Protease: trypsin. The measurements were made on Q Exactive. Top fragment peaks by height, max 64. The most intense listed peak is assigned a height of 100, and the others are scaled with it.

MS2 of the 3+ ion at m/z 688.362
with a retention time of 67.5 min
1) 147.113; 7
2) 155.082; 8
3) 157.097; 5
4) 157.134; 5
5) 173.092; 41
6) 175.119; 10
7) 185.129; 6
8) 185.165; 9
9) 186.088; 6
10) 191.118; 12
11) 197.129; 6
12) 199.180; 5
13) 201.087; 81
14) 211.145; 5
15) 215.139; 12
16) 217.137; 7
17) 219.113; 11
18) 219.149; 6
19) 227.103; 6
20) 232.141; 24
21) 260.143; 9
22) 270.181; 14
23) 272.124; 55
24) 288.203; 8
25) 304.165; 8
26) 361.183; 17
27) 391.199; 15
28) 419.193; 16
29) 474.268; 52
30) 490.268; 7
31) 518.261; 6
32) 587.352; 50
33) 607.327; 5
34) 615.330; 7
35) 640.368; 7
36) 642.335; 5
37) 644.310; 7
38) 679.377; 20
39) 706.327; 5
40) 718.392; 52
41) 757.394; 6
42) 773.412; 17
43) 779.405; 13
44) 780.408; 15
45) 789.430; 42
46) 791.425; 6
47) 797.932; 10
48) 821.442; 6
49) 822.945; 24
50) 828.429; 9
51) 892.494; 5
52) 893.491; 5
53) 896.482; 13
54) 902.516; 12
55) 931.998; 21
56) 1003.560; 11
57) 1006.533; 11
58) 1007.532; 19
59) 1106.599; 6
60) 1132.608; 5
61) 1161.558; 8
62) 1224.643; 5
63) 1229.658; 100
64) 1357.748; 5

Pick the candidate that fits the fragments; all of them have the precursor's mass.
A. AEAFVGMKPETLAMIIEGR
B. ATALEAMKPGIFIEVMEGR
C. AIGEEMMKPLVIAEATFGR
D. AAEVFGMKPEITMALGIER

Choice A (AEAFVGMKPETLAMIIEGR).

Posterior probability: 99%
Peak annotations: 175.119 is y1; 232.141 is y2; 361.183 is y3; 474.268 is y4; 587.352 is y5; 718.392 is y6; 789.430 is y7; 902.516 is y8; 1003.560 is y9; 1132.608 is y10; 1229.658 is y11; 615.330 is y11²⁺; 1357.748 is y12; 679.377 is y12²⁺; 773.412 is y14²⁺; 822.945 is y15²⁺; 896.482 is y16²⁺; 931.998 is y17²⁺; 201.087 is b2; 272.124 is b3; 419.193 is b4; 518.261 is b5; 706.327 is b7; 1161.558 is b11; 173.092 is a2; 391.199 is a4; 490.268 is a5; 157.097 is int VG; 157.134 is int LA-CO; 185.129 is int LA; 191.118 is int AF-CO; 197.129 is int TL-H2O; 215.139 is int TL; 219.113 is int AF; 227.103 is int PE; 260.143 is int MK; 304.165 is int FVG